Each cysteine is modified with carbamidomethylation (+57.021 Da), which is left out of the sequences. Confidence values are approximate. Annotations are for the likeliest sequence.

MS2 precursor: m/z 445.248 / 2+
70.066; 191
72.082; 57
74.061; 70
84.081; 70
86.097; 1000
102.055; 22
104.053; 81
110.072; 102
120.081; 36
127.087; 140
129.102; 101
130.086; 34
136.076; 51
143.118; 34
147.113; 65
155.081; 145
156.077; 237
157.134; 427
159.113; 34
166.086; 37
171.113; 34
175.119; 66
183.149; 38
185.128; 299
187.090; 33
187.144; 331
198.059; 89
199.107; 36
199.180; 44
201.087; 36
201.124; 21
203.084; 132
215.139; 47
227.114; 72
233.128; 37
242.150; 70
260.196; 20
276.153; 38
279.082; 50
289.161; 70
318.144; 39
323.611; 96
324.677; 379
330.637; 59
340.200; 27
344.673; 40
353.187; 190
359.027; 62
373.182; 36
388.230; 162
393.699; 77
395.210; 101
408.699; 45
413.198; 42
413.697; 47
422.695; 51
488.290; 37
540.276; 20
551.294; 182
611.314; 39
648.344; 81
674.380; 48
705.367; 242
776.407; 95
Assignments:
- 175.119: y1 +R
- 289.161: y2 +N
- 388.230: y3 +V
- 551.294: y4 +Y
- 276.153: y4++
- 648.344: y5 +P
- 324.677: y5++
- 705.367: y6 +G
- 353.187: y6++
- 776.407: y7 +A
- 185.128: b2 +LA
- 242.150: b3 +G
- 344.673: y6-NH3++
- 157.134: a2
- 127.087: int GP-CO
- 155.081: int GP
- 318.144: int GPY
- 70.066: imm. P
- 72.082: imm. V
- 86.097: imm. L/I
- 136.076: imm. Y
ID: LAGPYVNR (0.99)
PTMs: none
Matched intensity: 59%
Bond coverage: 7 of 7

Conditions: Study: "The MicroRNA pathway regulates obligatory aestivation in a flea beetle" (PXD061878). Organism of origin: Psylliodes chrysocephalus. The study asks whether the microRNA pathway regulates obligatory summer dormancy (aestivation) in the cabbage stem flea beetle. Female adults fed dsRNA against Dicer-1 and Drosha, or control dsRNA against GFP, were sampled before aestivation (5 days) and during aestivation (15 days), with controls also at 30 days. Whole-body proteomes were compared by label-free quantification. Whole bodies of four females pooled, urea/thiourea extraction, chloroform/methanol precipitation, trypsin digestion in RapiGest, C18 StageTip cleanup; nano-LC reversed phase on Q Exactive HF, data-dependent top-10 HCD, label-free quantification in MaxQuant. Cleaved with trypsin. Fragmentation technique: HCD.